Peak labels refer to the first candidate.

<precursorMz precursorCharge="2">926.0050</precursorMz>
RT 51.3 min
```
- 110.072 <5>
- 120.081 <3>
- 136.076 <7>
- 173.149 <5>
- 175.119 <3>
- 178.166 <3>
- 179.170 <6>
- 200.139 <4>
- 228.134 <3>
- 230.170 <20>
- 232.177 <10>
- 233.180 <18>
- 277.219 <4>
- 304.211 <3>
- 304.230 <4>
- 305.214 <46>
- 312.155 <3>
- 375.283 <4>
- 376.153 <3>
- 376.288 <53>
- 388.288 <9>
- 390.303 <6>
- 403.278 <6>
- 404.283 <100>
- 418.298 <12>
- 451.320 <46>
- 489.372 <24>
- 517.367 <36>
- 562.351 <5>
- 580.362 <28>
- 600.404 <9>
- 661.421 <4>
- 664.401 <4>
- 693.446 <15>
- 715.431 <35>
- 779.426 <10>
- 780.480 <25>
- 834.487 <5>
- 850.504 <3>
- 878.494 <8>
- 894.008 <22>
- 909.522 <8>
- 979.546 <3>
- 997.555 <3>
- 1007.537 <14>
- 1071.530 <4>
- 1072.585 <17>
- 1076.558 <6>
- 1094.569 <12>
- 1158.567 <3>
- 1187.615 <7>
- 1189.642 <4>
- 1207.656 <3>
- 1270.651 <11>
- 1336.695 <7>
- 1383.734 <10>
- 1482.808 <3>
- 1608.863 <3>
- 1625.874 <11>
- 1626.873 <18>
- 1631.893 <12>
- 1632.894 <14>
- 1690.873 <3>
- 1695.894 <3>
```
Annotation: 451.320 [y(1) +K(tmtpro)]; 580.362 [y(2) +E]; 693.446 [y(3) +L]; 780.480 [y(4) +S]; 909.522 [y(5) +E]; 1072.585 [y(6) +Y]; 1187.615 [y(7) +D]; 404.283 [b(1) +(tmtpro)-V]; 517.367 [b(2) +I]; 664.401 [b(3) +M(ox)]; 779.426 [b(4) +D]; 1071.530 [b(6) +YE]; 1158.567 [b(7) +S]; 562.351 [y(2)-H2O]; 1270.651 [y(8)-CH4SO]; 1383.734 [y(9)-CH4SO]; 600.404 [b(3)-CH4SO]; 715.431 [b(4)-CH4SO]; 878.494 [b(5)-CH4SO]; 1007.537 [b(6)-CH4SO]; 1094.569 [b(7)-CH4SO]; 1207.656 [b(8)-CH4SO]; 1336.695 [b(9)-CH4SO]; 376.288 [a(1)]; 489.372 [a(2)]; 894.008 [p-CH4SO^2]; 376.153 [internal IM(ox)D]; 136.076 [imm Y]; 305.214 [whole tag]
Top hit: (tmtpro)-VIM(ox)DYESLEK(tmtpro) - 99%
Modified residues: a TMTpro tag on the N-terminus, oxidation on M3 and a TMTpro tag on K10; Precursor mass error: -2.1 ppm; Cleavages seen: 9 of 9; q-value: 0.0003; Source protein: Purine nucleoside phosphorylase (PNP, P00491); Location: 245-254

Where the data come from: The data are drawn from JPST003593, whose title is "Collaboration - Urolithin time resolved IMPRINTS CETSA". The material is from Homo sapiens. Time-resolved IMPRINTS-CETSA was used to profile changes in protein thermal stability and abundance in HEK293 cells treated with urolithin. Cells from three biological replicates treated with DMSO or urolithin for 30 min, 2 h, 6 h and 12 h were heated and multiplexed with TMT16 labels, and each multiplex was fractionated before LC-MS. Experimental condition: strain: HEK293; material: cells; fraction: 8. Enzymatic digestion was performed using trypsin. Fragmentation was carried out by HCD, with Q Exactive as the instrument.